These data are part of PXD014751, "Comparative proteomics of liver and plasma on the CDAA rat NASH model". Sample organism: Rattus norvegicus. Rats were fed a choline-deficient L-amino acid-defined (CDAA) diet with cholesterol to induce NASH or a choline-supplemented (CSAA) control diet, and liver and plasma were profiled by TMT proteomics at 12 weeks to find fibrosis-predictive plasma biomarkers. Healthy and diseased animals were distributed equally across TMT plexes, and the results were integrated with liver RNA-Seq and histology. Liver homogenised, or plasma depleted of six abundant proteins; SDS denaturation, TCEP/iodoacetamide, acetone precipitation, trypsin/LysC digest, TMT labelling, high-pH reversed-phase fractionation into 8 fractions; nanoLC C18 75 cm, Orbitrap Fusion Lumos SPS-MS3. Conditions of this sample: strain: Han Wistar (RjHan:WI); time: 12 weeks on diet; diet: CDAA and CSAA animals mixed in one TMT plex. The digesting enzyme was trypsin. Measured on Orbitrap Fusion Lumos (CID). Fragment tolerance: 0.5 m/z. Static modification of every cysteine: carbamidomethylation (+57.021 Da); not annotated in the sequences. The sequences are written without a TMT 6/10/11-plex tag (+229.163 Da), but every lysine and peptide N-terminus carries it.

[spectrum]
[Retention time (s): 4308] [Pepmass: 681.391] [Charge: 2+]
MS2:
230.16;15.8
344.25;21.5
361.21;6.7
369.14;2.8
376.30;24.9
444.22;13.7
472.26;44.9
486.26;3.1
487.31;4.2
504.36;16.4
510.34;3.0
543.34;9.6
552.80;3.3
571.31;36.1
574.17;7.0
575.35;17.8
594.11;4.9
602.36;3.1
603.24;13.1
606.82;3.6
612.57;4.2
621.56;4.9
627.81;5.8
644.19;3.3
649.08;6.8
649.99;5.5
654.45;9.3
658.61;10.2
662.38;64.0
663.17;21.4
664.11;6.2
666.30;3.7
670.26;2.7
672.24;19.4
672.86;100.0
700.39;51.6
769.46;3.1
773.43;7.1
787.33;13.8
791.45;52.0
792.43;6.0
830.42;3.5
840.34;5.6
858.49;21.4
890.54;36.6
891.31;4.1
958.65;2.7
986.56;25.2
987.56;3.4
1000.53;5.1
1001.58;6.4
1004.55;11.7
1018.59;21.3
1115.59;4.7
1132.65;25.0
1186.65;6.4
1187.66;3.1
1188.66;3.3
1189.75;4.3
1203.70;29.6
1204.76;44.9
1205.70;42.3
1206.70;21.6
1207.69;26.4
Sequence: NQVESAQK
Probability correct: 0.99
Explained intensity: 60%; From protein: Lymphatic vessel endothelial hyaluronan receptor 1 (Lyve1, A0ABK0LFD9); Protein's organism: Rattus norvegicus; Observed mass: 1360.767 Da; Residues the ladder does not order: none
Peak annotations: b1 344.25 | y1 376.30 | a2 444.22 | b2 472.26 | y2-18 486.26 | y2-17 487.31 | y2 504.36 | a3 543.34 | b3 571.31 | y3 575.35 | y4 662.38 | precursor-18^2 672.86 | b4 700.39 | b5-18 769.46 | y5-18 773.43 | b5 787.33 | y5 791.45 | y5 M+1 792.43 | a6 830.42 | b6 858.49 | y6 890.54 | b7 986.56 | b7 M+1 987.56 | y7-18 1000.53 | y7-17 1001.58 | y7 1018.59